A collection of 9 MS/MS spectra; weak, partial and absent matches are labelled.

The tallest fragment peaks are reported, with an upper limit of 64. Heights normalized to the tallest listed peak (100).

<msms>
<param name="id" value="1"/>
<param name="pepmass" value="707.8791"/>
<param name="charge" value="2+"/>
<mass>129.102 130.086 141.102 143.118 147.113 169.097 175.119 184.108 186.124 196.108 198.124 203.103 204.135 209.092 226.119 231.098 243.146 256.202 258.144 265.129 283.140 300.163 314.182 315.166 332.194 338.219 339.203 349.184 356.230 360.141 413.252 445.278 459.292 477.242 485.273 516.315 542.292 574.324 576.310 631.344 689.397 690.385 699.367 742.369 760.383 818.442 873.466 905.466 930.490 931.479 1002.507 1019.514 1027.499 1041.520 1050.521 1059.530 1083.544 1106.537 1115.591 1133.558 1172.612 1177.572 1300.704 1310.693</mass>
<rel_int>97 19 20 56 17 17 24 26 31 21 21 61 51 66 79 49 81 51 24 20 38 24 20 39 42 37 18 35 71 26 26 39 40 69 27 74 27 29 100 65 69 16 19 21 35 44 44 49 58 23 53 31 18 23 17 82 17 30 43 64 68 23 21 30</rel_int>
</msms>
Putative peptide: NKLEGLEDALQK[+57.0215]
How sure: less likely, 35%
Other possibilities: none
Precursor neutral mass: 1413.744 Da
Peaks accounted for:
1059.53: y9
243.15: b2
226.12: b2-NH3
516.32: y4
356.23: b3
1172.61: y10
631.34: y5
930.49: y8
204.14: y1
873.47: y7
332.19: y2
445.28: y3
315.17: y2-NH3
338.22: b3-H2O
760.38: y6
186.12: y1-H2O
485.27: b4
542.29: b5
1041.52: y9-H2O
742.37: y6-H2O
1300.70: y11
314.18: y2-H2O
699.37: precursor-NH3++
339.20: b3-NH3

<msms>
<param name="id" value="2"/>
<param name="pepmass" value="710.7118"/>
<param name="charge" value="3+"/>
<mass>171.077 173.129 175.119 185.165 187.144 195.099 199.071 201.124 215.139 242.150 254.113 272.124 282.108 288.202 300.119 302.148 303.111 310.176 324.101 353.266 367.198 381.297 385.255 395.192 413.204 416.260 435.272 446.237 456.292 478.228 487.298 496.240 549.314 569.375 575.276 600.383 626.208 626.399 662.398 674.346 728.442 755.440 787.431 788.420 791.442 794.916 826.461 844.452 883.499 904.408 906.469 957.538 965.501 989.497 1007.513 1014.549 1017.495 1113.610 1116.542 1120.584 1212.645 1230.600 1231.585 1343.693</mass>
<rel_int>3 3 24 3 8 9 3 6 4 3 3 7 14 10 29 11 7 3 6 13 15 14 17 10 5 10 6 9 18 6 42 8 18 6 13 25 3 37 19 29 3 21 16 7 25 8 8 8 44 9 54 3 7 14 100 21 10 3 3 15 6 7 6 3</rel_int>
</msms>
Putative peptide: VTNQVNPEIVGGLIVEVGDR, carrying a sodium ion in place of a proton (+21.982 Da) at an undetermined site
How sure: highly likely, 90%
Other possibilities: none
Protein: ATP synthase subunit 5, mitochondrial (BJF96_g885, A0A2J8CW02) | Position in protein: 185-204 | Precursor neutral mass: 2129.114 Da
Peaks accounted for:
1007.51: y19-NH3++
883.50: y8-NH3
674.35: y6
175.12: y1
1014.55: y10
787.43: y7
989.50: a9
575.28: y5
1017.50: b9
446.24: y4
904.41: b8
794.92: y15++
844.45: y16++
965.50: y18++
1230.60: b12
272.12: int(VGD)
201.12: b2
1113.61: y11
173.13: a2
1343.69: b13
957.54: y9

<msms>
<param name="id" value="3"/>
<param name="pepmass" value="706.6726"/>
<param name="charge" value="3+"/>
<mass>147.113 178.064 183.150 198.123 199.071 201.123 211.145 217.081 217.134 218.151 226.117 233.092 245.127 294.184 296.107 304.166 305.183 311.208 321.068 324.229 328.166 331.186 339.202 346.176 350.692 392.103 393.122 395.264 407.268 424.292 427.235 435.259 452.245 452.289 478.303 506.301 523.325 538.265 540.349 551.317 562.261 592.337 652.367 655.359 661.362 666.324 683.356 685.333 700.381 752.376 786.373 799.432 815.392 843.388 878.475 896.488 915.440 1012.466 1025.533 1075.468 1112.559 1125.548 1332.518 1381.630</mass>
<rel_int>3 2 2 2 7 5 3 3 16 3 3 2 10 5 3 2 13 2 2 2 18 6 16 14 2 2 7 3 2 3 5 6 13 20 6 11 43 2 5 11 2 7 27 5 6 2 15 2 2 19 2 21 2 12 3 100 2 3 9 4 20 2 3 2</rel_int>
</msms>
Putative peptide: [+57.0215]-APILAC[+57.0215]C[+57.0215]YSEPFTVFSAK
How sure: more likely than not, 75%
Other possibilities: none
Precursor neutral mass: 2116.996 Da
Peaks accounted for:
896.49: y8
523.33: b5
652.37: y6
799.43: y7
452.29: b4
1112.56: y10
328.17: int(PFT-H2O)
217.13: int(PF-CO)
339.20: b3
683.36: b6
346.18: int(PFT)
452.25: y4
305.18: y3
843.39: b7
551.32: y5
245.13: int(PF)
1025.53: y9
199.07: int(SE-H2O)
655.36: a6
201.12: y2-NH3
1075.47: b9-H2O
147.11: y1
226.12: b2
424.29: a4
211.15: int(PI)
217.08: int(SE)
218.15: y2
878.48: y8-H2O
395.26: int(PILA)
198.12: a2
815.39: a7
392.10: int(AC[+57.0215]C[+57.0215])
311.21: a3
183.15: int(PI-CO)
324.23: int(PIL)
321.07: int(C[+57.0215]C[+57.0215])

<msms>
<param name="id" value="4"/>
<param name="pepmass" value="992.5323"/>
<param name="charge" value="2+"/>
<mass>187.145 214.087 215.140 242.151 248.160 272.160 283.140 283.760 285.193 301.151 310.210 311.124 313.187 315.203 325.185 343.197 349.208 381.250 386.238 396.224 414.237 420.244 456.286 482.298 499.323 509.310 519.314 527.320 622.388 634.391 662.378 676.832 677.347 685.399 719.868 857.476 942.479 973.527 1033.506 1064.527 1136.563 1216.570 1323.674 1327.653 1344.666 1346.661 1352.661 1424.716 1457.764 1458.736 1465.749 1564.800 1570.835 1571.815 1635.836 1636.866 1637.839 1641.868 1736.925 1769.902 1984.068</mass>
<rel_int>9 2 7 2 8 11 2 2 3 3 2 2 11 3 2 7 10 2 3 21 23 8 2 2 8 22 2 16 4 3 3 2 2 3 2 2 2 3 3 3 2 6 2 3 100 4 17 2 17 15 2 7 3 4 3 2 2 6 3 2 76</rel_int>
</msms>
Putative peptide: TLGAAIIPVDYTDIVATTK with a sodium ion in place of a proton (+21.982 Da); the site is not settled
How sure: highly likely, 90%
Other possibilities: none
Protein: NmrA-like domain-containing protein (BJF96_g10301, A0AA44W7I1) | Position in protein: 43-61 | Precursor neutral mass: 1983.050 Da
Peaks accounted for:
1344.67: y12
1984.07: precursor
414.24: b5
509.31: b6-H2O
396.22: b5-H2O
1457.76: y13
1352.66: b13
527.32: b6
272.16: b3
313.19: int(LGAA)
349.21: y3
187.15: a2
420.24: y4
499.32: a6
248.16: y2
215.14: b2
343.20: b4
1564.80: b15
1641.87: y15
622.39: b7-H2O
1570.84: y14
386.24: a5
973.53: b10
315.20: a4
1635.84: b16
1327.65: y12-NH3
1736.93: b17
1769.90: y17
1465.75: b14
310.21: int(IPV)
325.19: b4-H2O
519.31: y5
242.15: int(LGA)

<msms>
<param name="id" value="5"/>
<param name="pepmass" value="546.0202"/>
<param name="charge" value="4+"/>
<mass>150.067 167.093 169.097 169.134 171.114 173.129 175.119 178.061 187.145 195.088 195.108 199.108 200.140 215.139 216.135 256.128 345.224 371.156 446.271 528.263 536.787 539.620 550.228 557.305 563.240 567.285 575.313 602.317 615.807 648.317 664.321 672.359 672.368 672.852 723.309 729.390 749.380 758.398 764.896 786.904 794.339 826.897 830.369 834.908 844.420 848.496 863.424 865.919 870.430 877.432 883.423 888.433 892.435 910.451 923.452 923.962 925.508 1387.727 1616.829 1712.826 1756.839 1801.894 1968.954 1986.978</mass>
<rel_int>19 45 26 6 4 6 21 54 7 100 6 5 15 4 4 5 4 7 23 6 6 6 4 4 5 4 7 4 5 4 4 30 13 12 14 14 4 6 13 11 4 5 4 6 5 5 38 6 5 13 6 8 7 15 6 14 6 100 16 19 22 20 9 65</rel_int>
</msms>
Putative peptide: unidentified
Precursor neutral mass: 2180.052 Da

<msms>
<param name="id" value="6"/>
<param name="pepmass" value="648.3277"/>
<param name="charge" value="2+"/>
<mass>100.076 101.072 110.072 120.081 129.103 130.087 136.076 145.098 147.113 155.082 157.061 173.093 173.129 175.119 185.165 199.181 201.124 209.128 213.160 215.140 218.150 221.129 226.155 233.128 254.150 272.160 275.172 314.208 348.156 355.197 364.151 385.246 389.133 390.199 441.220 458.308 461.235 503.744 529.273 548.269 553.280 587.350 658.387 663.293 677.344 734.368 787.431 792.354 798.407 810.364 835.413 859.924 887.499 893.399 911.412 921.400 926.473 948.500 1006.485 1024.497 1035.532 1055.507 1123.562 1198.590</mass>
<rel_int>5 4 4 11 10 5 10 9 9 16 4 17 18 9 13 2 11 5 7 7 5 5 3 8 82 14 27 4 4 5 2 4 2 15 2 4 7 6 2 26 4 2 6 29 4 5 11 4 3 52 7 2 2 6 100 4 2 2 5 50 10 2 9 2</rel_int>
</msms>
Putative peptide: PYSLTGHVHER
How sure: highly likely, 90%
Other possibilities: none
Elemental formula: C57H86N18O17 | Bonds covered: 8 of 10 | Protein: Semialdehyde dehydrogenase NAD-binding domain-containing protein (BJF96_g8554, A0A2J8DS26) | Position in protein: 279-289 | Precursor neutral mass: 1294.641 Da
Peaks accounted for:
1035.53: y9
136.08: imm. Y
175.12: y1
233.13: a2
461.24: b4
835.41: y7
734.37: y6
110.07: imm. H
348.16: b3
677.34: y5
948.50: y8
441.22: y3
1198.59: y10

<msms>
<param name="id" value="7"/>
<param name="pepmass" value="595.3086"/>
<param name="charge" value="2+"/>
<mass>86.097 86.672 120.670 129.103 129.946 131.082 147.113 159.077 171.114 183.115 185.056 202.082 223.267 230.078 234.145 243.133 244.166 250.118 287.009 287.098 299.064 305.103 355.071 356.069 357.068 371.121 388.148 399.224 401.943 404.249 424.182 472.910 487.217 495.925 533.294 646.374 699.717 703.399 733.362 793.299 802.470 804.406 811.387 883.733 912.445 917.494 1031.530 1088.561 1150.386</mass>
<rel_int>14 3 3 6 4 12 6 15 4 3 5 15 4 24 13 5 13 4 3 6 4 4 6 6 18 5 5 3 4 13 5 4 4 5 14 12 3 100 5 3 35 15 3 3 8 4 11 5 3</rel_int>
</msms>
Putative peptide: TGNN[+0.9840]VGLEVASK
How sure: highly likely, 95%
Other possibilities: none
Elemental formula: C49H84N14O20 | Bonds covered: 10 of 11 | Protein: Mitochondrial outer membrane protein porin (BJF96_g2586, A0A2J8DCR5) | Position in protein: 213-224 | Precursor neutral mass: 1188.603 Da
Peaks accounted for:
703.40: y7
802.47: y8
230.08: int(NN[+0.9840])
159.08: b2
202.08: int(NN[+0.9840]-CO)
533.29: y5
86.10: imm. L/I
234.15: y2
404.25: y4
131.08: a2
646.37: y6
1031.53: y10
147.11: y1
129.10: y1-H2O
287.10: int(GNN[+0.9840])
388.15: b4
371.12: b4-NH3
1088.56: y11
243.13: int(LE)
917.49: y9
487.22: b5
171.11: int(GL)
399.22: int(VGLE)

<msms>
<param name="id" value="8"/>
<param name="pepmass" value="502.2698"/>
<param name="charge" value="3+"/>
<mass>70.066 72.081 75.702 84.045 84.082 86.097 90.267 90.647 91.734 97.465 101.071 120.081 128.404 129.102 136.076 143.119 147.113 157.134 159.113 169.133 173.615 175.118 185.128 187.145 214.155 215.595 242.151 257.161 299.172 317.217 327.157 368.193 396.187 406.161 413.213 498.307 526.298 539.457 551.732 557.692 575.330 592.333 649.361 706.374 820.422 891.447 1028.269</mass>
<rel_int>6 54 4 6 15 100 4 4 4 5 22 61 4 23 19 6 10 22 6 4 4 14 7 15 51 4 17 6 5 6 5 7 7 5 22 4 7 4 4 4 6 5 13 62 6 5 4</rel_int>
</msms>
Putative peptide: [+57.0215]-AIGGGLSSVGGGSSTIK
How sure: more likely than not, 65%
Other possibilities: none
Precursor neutral mass: 1503.788 Da
Peaks accounted for:
86.10: imm. L/I
706.37: y8
72.08: imm. V
214.16: a2
129.10: y1-H2O
101.07: a1
413.21: b5
242.15: b2
84.08: imm. K-NH3
649.36: y7
147.11: y1
526.30: b6
299.17: b3
592.33: y6
498.31: a6

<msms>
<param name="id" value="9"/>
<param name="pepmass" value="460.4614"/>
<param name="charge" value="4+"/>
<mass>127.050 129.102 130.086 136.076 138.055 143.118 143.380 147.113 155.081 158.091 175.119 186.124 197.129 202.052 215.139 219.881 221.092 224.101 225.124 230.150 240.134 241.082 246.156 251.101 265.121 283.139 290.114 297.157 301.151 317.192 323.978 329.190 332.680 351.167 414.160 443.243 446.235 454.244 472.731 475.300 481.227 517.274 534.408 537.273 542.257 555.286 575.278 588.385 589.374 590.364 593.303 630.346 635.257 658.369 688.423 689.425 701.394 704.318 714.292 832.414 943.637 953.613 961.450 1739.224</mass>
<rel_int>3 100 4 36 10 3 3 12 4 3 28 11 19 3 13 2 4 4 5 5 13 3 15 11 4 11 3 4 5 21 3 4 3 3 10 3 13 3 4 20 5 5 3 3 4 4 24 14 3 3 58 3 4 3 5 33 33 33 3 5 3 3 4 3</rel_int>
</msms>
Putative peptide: DGKPSGGDYEKEEEAAR isolated at M+1
How sure: almost certain, 99%
Other possibilities: none
Elemental formula: C75H116N22O32 | Bonds covered: 10 of 16 | Precursor neutral mass: 1837.816 Da (M+1 peak)
Peaks accounted for:
136.08: imm. Y
704.32: y6
175.12: y1
575.28: y5
317.19: y3
246.16: y2
446.24: y4
283.14: b3-H2O
414.16: int(PSGGD)
832.41: y7
301.15: b3
481.23: y8++
542.26: b6
961.45: y8
158.09: y1-NH3

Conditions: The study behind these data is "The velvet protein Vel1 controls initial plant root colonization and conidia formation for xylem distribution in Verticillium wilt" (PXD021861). The sample originates from Verticillium dahliae JR2. Enzyme used for proteolysis: trypsin. Acquired on Q Exactive HF. Charge deconvolution was applied to those fragments whose charge was readable.